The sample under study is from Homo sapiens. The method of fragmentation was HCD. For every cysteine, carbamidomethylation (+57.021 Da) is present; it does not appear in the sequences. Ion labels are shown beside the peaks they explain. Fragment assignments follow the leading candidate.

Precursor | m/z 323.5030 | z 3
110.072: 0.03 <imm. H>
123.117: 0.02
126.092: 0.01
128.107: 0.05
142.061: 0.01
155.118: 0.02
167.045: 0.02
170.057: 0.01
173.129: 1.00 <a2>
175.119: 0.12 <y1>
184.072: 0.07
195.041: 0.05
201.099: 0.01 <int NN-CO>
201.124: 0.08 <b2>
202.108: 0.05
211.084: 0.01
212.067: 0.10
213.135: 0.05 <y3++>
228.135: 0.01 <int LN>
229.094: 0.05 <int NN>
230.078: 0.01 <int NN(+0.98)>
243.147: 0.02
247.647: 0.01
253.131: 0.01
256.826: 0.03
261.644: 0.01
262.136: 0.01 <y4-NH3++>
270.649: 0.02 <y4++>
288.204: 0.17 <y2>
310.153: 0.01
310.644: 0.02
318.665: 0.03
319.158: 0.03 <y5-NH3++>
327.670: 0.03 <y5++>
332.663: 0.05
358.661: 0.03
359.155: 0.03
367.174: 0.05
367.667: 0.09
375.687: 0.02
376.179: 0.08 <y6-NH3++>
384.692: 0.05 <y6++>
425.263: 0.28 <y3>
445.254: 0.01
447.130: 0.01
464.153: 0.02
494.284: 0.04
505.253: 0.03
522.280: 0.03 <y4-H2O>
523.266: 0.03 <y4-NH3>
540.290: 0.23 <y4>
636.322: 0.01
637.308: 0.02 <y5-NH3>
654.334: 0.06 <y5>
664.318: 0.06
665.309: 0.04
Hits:
1. SLNNN(+0.98)HLR [99%]
Modifications: deamidation on N5; Formula: C39H65N15O14; Backbone bonds with an ion: 6 of 7; Neutral mass: 967.487 Da; Residues whose order the peaks leave open: S1-L2